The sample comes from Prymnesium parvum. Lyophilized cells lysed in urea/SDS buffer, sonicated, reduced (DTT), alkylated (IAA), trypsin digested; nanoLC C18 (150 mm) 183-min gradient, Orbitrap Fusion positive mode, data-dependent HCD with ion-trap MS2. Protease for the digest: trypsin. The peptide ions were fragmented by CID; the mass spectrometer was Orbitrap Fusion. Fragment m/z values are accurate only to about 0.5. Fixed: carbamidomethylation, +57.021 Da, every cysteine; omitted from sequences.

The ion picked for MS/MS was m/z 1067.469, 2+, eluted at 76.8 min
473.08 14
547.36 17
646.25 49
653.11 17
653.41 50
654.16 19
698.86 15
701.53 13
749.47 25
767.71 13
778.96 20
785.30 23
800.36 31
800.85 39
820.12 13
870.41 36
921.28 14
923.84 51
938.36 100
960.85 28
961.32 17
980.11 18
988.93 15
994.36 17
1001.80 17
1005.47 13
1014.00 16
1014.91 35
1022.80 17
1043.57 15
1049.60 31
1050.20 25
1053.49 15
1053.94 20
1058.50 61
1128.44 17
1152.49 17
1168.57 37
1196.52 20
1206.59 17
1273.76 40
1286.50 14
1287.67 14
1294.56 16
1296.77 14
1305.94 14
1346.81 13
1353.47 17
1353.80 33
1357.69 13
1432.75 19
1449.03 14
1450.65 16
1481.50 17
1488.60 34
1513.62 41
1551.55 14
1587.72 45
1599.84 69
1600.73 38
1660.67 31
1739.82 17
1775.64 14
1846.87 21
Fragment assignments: 547.36 y5, 646.25 y6 +V, 938.36 y8 +YE, 1053.49 y9 +D, 1168.57 y10 +D, 1296.77 y11 +K, 1353.80 y12 +G, 1513.62 y13 +C, 1660.67 y14 +F, 1775.64 y15 +D, 1846.87 y16 +A, 923.84 y16^2, 1196.52 b11, 1488.60 b13 +YE, 1587.72 b14 +V, 1058.50 p-H2O^2
Ranked matches:
1) STVADFCGKDDYEVGDLSR - 0.99
Chemical formula: C89H136N24O35S
Bonds covered: 11 of 18
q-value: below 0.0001
Protein: Uncharacterized protein (AB1Y20_017742, A0AB34JML9)
Species: Prymnesium parvum